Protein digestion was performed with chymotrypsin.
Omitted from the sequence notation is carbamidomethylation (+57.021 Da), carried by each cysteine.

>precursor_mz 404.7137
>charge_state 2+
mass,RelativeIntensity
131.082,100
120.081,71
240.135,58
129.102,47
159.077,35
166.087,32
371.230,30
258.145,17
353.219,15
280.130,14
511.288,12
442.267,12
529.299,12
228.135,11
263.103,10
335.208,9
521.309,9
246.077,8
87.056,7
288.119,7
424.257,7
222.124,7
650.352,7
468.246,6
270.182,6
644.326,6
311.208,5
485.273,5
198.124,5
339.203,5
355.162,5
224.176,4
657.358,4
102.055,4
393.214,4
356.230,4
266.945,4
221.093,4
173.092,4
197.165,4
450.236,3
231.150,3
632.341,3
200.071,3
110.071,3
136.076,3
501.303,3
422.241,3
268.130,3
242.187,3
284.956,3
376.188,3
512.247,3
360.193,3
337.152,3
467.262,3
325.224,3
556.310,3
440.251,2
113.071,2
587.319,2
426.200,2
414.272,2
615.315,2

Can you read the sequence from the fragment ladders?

Neutral precursor mass: 807.413 Da, from m/z 404.7137 at charge 2+.

The y series is read from the C-terminus and starts from water plus a proton (19.018):
y1 166.087: +147.069 = F
y2 280.130: +114.043 = N
y3 393.214: +113.084 = L/I
y4 521.309: +128.095 = K
y5 650.352: +129.043 = E
Delta (MH+ - last y): 158.07 = possibly A + S, or G + T (order not shown)

Stepping through the b ions from the N-terminus, beginning from a proton (1.007):
b2 159.077: +158.070 = possibly A + S, or G + T (order not shown)
b3 288.119: +129.042 = E
b5 529.299: +241.180 = possibly K + L/I (order not shown)
What is left from the last b ion to MH+ less water: 261.11 = possibly F + N (order not shown)

These singly charged ions give only part of the sequence: [gap 158.070]EKLNF. Mass does not tell L from I, so L stands for either.

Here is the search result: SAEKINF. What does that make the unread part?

SA accounts for the 158.070 gap (calc. 158.069).
The peptide's calculated mass is 807.413 Da.

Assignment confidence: 0.99
Fragment assignments: a(2) (131.082) | imm F (120.081) | int EK-H2O (240.135) | b(2) (159.077) | y(1) (166.087) | int EKI (371.230) | int EK (258.145) | int EKI-H2O (353.219) | y(2) (280.130) | b(5)-H2O (511.288) | int AEKI (442.267) | b(5) (529.299) | int IN (228.135) | y(2)-NH3 (263.103) | y(4) (521.309) | imm N (87.056) | b(3) (288.119) | y(5) (650.352) | int EKIN (485.273) | imm E (102.055) | y(3) (393.214) | int KIN (356.230) | y(5)-H2O (632.341) | a(5) (501.303) | int KI (242.187) | y(3)-NH3 (376.188)